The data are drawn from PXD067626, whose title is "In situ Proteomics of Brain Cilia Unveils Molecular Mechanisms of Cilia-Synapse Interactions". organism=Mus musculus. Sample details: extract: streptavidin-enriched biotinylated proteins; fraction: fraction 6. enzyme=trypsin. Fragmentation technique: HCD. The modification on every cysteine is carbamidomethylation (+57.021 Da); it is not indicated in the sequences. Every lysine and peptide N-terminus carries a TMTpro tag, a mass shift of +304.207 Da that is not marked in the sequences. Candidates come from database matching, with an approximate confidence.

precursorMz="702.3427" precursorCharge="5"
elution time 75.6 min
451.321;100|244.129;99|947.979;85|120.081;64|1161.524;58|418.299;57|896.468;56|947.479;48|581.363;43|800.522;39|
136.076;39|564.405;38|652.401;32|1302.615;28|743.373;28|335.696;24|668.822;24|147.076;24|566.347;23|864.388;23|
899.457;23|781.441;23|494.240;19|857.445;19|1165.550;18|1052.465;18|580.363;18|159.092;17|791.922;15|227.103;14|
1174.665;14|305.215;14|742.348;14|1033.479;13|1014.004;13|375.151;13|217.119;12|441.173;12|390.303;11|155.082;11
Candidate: IYAEDPDNNFMPGAGPLVHLSTPSADMSTR (probable)
Calculated mass: 3506.6771 Da | Error: +0.0 ppm | Matched intensity: 48% | Bond coverage: 11 of 29 | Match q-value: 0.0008 | Organism: Mus musculus | Observed mass: 3506.677 Da | Order not shown by the fragments: P6-M11, P12-V18, S21-T22, P23-D26, M27-R30
Annotated peaks:
mz,ion
120.081,imm(F)
136.076,imm(Y)
305.215,whole tag
390.303,a1
418.299,b1
441.173,internal PDNN
494.240,y4
581.363,b2
652.401,b3
781.441,b4
864.388,y8
896.468,b5
947.479,y19++
947.979,y19++ 13C
1052.465,y10
1165.550,y11
1302.615,y12